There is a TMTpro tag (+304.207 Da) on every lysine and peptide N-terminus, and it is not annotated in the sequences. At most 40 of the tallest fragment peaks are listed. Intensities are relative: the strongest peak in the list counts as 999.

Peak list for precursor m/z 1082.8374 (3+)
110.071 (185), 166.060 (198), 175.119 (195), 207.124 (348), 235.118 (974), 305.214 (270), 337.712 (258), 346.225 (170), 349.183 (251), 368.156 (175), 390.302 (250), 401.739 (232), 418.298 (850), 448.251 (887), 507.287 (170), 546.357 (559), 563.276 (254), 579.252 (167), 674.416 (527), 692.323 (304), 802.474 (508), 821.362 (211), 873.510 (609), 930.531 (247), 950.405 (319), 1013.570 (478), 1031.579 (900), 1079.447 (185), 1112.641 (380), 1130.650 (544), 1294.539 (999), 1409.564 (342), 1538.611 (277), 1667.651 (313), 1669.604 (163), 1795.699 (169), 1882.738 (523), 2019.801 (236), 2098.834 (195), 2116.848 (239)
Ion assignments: y1 (175.119), y3 (349.183), y4 (448.251), y5 (563.276), y6 (692.323), y7 (821.362), y8 (950.405), y9 (1079.447), y11 (1294.539), y12 (1409.564), y13 (1538.611), y14 (1667.651), y15 (1795.699), y16 (1882.738), y17 (2019.801), y18 (2116.848), b1 (418.298), b2 (546.357), b3 (674.416), b4 (802.474), b5 (873.510), b6 (930.531), b7 (1031.579), b8 (1130.650), y18-H2O (2098.834), b7-H2O (1013.570), b8-H2O (1112.641), a1 (390.302), int. PH-CO (207.124), int. PH (235.118), int. PHSQE (579.252), H immonium (110.071), intact tag (305.214)
ID: IQQQAGTVPHSQEEDSQEEEEDVSSR
Reliability: confident
Close rivals: nothing close
PTMs: only the fixed ones; Error: +0.7 ppm; Share of listed intensity explained: 91%; Backbone bonds with an ion: 23 of 25; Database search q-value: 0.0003; From protein: Transmembrane protein 51 (Tmem51, Q99LG1); Species: Mus musculus; Residues the ladder does not order: S16-Q17

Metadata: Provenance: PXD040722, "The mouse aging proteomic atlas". The biological source of the sample is Mus musculus. Experimental condition: strain: C57BL/6J; genotype: wild type; mixed in run: ages 6, 15, 24 and 30 months. The enzyme used for digestion was trypsin. What were the spectra measured on? Orbitrap Fusion Lumos.